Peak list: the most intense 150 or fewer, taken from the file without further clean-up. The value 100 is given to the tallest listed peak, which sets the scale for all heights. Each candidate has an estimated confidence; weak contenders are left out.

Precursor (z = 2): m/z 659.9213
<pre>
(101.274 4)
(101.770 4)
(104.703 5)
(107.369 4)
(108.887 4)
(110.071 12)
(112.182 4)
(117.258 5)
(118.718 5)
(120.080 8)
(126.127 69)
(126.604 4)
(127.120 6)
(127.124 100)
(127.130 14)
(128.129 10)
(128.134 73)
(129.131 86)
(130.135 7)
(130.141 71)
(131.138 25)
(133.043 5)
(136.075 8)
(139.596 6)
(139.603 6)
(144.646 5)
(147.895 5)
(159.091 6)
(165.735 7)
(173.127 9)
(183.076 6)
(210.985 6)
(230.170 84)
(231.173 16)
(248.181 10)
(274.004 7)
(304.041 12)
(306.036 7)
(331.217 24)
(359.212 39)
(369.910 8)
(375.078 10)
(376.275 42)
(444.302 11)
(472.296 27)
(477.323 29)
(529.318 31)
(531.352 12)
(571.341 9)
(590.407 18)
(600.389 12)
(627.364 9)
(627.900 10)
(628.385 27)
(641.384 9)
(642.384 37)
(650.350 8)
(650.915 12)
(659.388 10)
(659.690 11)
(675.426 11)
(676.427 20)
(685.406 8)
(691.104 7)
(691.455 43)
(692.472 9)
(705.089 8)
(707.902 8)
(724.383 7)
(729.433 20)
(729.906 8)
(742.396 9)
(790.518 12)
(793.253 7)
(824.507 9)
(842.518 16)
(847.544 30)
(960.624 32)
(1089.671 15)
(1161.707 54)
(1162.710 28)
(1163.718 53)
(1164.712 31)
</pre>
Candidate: [TMT6plex]-ELGVTLTK[TMT6plex], very high, 99%
Modified residues: a TMT 6/10/11-plex tag on the N-terminus and a TMT 6/10/11-plex tag on K8 | Elemental formula: C54[13C]8H109N11[15N]2O17 | Bonds covered: 7 of 7 | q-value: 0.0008 | Observed mass: 1317.828 Da | Specificity: one end was not made by the enzyme
What each peak is: 127.124: reporter ion, 129.131: reporter ion, 230.170: intact tag, 128.134: reporter ion, 130.141: reporter ion, 126.127: reporter ion, 691.455: y4, 376.275: y1, 359.212: b1, 960.624: y7, 529.318: b3, 847.544: y6, 477.323: y2, 472.296: b2, 628.385: b4, 131.138: reporter ion, 331.217: a1, 729.433: b5, 590.407: y3, 231.173: intact tag 13C, 842.518: b6, 127.130: reporter ion, 600.389: a4, 790.518: y5, 650.915: precursor-H2O++, 444.302: a2, 128.129: reporter ion, 824.507: b6-H2O, 130.135: reporter ion, 127.120: reporter ion

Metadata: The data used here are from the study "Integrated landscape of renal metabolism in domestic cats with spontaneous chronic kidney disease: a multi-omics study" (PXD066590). The sample was taken from Felis catus. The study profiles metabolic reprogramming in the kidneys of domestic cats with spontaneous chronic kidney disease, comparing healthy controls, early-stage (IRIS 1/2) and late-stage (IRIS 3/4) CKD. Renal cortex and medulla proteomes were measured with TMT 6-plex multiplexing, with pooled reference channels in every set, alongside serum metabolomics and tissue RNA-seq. Sample details: material: kidney cortex. Protease: trypsin. Spectra were acquired on Orbitrap Fusion Lumos.